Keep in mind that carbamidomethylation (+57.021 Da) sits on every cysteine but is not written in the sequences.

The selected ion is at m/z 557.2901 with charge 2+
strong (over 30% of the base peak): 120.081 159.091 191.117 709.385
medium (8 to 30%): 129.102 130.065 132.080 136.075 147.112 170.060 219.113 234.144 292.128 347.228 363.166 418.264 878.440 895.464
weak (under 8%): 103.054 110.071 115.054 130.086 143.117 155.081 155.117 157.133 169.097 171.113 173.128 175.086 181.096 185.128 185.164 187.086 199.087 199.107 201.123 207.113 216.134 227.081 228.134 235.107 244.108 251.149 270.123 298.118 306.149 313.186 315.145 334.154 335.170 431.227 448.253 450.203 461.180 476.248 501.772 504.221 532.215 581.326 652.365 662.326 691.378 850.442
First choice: AFWGAYALSK
Conf.: confident
Mods: none
Molecular formula: C55H76N12O13
Explained intensity: 81%
Backbone bonds with an ion: 8 of 9
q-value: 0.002
Measured neutral mass: 1112.566 Da
Residues the ladder does not order: A1-F2
What each peak is:
F immonium	120.081
y1-H2O	129.102
y1-NH3	130.086
Y immonium	136.075
y1	147.112
internal-AL-CO	157.133
W immonium	159.091
internal-LS-CO	173.128
internal-AL	185.128
a2	191.117
internal-LS	201.123
internal-AY-CO	207.113
y2-H2O	216.134
b2	219.113
y2	234.144
internal-AY	235.107
internal-WG	244.108
internal-GAY	292.128
internal-WGA	315.145
internal-FW	334.154
y3	347.228
internal-GAYA	363.166
y4	418.264
y5	581.326
y6	652.365
y7-H2O	691.378
y7	709.385
y8-NH3	878.440
y8	895.464

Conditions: The protease used was trypsin. Acquisition was done on Q Exactive. Fragment peaks have been charge-reduced to 1+ wherever their charge could be determined.